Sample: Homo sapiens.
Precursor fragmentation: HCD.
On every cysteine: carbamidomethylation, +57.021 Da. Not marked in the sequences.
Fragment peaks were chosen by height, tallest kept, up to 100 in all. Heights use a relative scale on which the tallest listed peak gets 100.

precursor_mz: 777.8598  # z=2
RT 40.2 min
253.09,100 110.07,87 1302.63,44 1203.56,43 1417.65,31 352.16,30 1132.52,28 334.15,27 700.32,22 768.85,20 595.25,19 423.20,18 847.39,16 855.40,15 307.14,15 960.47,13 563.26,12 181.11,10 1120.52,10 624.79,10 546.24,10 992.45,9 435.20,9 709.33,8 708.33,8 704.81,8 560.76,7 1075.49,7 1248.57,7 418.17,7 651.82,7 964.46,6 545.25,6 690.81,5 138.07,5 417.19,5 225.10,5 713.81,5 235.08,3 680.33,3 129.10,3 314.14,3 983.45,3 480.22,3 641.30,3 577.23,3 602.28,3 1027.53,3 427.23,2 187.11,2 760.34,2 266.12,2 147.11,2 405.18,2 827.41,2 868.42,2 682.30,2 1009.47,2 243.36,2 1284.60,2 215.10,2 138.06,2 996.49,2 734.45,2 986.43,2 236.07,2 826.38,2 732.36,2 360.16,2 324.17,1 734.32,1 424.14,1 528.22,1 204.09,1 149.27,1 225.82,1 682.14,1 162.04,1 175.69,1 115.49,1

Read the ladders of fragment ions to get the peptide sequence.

Precursor neutral mass is 1553.705 Da (m/z 777.8598, charge state 2+).

y series, C-terminal residue first, counted from water plus a proton (19.018):
y1 147.11: +128.09 = K
y2 307.14: +160.03 = C(+57.02)
y3 435.20: +128.06 = Q
y4 563.26: +128.06 = Q
y5 700.32: +137.06 = H
y6 847.39: +147.07 = F
y7 960.47: +113.08 = L/I
y8 1075.49: +115.02 = D
y9 1132.52: +57.03 = G
y10 1203.56: +71.04 = A
y11 1302.63: +99.07 = V
y12 1417.65: +115.02 = D
What is left from the last y ion to MH+: 137.06 = H

b series, read from the N-terminus, beginning at a proton (1.007):
b2 253.09: +252.08 = possibly D + H
b3 352.16: +99.07 = V
b4 423.20: +71.04 = A
b5 480.22: +57.02 = G
b6 595.25: +115.03 = D
b7 708.33: +113.08 = L/I
b8 855.40: +147.07 = F
b9 992.45: +137.05 = H
b10 1120.52: +128.07 = Q
b11 1248.57: +128.05 = Q
Remainder from the last b ion to MH+ minus water: 288.13 = possibly C(+57.02) + K

This spectrum was matched to HDVAGDIFHQQCK, which has a computed mass of 1553.705 Da. The masses do not tell L from I, so that choice is not read from the ladders.

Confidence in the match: 99%
Annotation: y1 (147.11), y2 (307.14), y3 (435.20), y4 (563.26), y5 (700.32), y6 (847.39), y7 (960.47), y8 (1075.49), y9 (1132.52), y10 (1203.56), y10²⁺ (602.28), y11 (1302.63), y11²⁺ (651.82), y12 (1417.65), y12²⁺ (709.33), b2 (253.09), b3 (352.16), b4 (423.20), b5 (480.22), b6 (595.25), b7 (708.33), b8 (855.40), b9 (992.45), b10 (1120.52), b10²⁺ (560.76), b11 (1248.57), b11²⁺ (624.79), b12²⁺ (704.81), y1-H2O (129.10), y3-NH3 (418.17), y4-H2O (545.25), y4-NH3 (546.24), y11-H2O (1284.60), b2-H2O (235.08), b3-H2O (334.15), b4-H2O (405.18), b6-H2O (577.23), a2 (225.10), a3 (324.17), a7 (680.33), a8 (827.41), a9 (964.46), precursor-H2O²⁺ (768.85), int(DV-CO) (187.11), int(DV) (215.10), int(HQ) (266.12), Imm-H (110.07)